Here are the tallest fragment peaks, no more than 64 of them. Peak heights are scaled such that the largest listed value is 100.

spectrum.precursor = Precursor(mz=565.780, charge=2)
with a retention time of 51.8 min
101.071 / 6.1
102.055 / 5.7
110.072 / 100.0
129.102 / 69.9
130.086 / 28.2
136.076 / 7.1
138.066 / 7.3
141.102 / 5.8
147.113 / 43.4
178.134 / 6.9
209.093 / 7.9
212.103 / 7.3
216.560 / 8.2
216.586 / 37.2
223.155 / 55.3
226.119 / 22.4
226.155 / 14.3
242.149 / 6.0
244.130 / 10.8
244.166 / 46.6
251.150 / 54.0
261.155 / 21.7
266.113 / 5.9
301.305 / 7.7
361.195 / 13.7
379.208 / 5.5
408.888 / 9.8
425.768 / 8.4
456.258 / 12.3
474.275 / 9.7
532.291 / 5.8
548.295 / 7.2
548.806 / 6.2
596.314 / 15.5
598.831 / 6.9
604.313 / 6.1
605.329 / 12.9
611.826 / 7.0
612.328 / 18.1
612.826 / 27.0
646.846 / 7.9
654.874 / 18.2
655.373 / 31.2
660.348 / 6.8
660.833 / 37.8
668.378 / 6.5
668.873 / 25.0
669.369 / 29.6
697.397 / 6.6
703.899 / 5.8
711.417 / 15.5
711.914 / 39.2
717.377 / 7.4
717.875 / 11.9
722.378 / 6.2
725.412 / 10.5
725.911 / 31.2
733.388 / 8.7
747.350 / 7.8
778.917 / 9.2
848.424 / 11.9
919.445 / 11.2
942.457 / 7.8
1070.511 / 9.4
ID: NPADGACLLEK
Confidence in the match: 0.90
PTMs: none; Formula: C47H79N13O17S; Calculated mass: 1129.5438 Da
Ions assigned: 129.102: y1-H2O, 147.113: y1, 130.086: y1-NH3, 605.329: y5, 848.424: y8, 919.445: y9, 733.388: y7, 212.103: b2, 266.113: b3-NH3, 102.055: imm. E

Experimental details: The sample was sourced from Mus musculus. Sample details: strain: C57BL/10J; extract: SDS lysate, MED FASP LysC and trypsin digest. The peptides result from digestion with trypsin. Measured on Q Exactive HF (HCD).